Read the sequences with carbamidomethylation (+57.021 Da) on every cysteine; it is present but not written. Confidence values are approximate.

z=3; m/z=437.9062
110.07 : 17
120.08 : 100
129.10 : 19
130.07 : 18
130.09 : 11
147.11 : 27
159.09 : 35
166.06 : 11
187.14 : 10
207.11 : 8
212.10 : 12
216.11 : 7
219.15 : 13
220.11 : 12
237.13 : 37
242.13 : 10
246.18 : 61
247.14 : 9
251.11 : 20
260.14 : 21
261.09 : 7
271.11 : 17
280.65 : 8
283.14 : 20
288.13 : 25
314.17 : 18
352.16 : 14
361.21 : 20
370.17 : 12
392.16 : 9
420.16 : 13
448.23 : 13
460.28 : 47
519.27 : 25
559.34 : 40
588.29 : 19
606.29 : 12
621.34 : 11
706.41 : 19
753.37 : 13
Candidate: VHPNASFVVDVK (prob. 99%)
PTMs: none; Molecular formula: C60H94N16O17; Monoisotopic mass: 1310.6983 Da; Matched intensity: 70%; Bond coverage: 9 of 11; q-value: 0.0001; Measured neutral mass: 1310.697 Da
Labelled peaks: 110.07 imm. H | 120.08 imm. F | 129.10 y1-H2O+ | 130.09 y1-NH3+ | 147.11 y1+ | 212.10 internal PN | 219.15 internal FV-CO | 237.13 b2+ | 246.18 y2+ | 247.14 internal FV | 260.14 b5++ | 283.14 internal PNA | 314.17 internal VVD | 361.21 y3+ | 370.17 internal PNAS | 448.23 b4+ | 460.28 y4+ | 519.27 b5+ | 559.34 y5+ | 588.29 b6-H2O+ | 706.41 y6+ | 753.37 b7+

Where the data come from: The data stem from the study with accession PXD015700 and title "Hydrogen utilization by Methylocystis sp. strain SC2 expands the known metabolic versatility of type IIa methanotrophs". Sample organism: Methylocystis hydrogenophila. Sample details: strain: SC2; material: cells. Enzyme used for proteolysis: trypsin. Which instrument? Q Exactive.